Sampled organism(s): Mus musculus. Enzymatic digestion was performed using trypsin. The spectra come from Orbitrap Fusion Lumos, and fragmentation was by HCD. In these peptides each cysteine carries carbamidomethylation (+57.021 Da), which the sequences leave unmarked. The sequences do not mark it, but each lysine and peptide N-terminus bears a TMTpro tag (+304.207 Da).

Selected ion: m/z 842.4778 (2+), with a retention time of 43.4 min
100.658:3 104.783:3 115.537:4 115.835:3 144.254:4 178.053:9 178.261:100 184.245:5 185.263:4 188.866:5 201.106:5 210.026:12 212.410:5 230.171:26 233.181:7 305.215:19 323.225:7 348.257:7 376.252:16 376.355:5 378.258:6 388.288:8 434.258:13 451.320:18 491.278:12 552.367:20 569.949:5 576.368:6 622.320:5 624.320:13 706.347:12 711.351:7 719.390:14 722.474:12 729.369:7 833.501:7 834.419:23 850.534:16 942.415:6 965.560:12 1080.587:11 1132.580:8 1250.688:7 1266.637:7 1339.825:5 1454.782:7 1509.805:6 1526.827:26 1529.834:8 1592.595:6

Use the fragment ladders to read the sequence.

The precursor sits at m/z 842.4778 with charge 2+, so the neutral mass is 1682.941 Da.

y series from the C-terminal end, starting value H2O + H+ (19.018):
y1 451.320: +432.302 = K(+304.21)
y2 552.367: +101.047 = T
y4 722.474: +170.107 = perhaps A + V, or G + L/I (order unknown)
y5 850.534: +128.060 = Q
y6 965.560: +115.026 = D
y7 1080.587: +115.027 = D
y9 1250.688: +170.101 = perhaps A + V, or G + L/I (order unknown)
What is left from the last y ion to MH+: 433.26 = E with the terminal +304.21

Take a proton (1.007) as the start and read the b series from the N-terminus:
b1 434.258: +433.251 = E with the terminal +304.21
b2 491.278: +57.020 = G
b4 719.390: +228.112 = perhaps D + L/I, or E + V, or M + P (order unknown)
b5 834.419: +115.029 = D
b ion 1132.580: +298.161 = an unassigned stretch
(MH+ - H2O) less the final b ion: 533.36 = perhaps K(+304.21) + T (order unknown)

b 491.278 plus y 1080.587 differs from the neutral mass plus two protons by 113.09 = L/I

Sequence with mass gaps: EGLDDQ{170.107}TK. Read L as L or I.

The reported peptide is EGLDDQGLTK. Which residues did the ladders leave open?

170.107 = GL (calculated 170.106)
The whole peptide comes to 1682.934 Da, against 1682.941 measured.

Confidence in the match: firm
Peak annotations:
b5	834.42
y2	552.37
cleaved tag	305.22
y1	451.32
y5	850.53
b4	719.39
b1	434.26
y4	722.47
b2	491.28
y6	965.56
y7	1080.59
b8	1132.58
y9	1250.69
y5-NH3	833.50
a3	576.37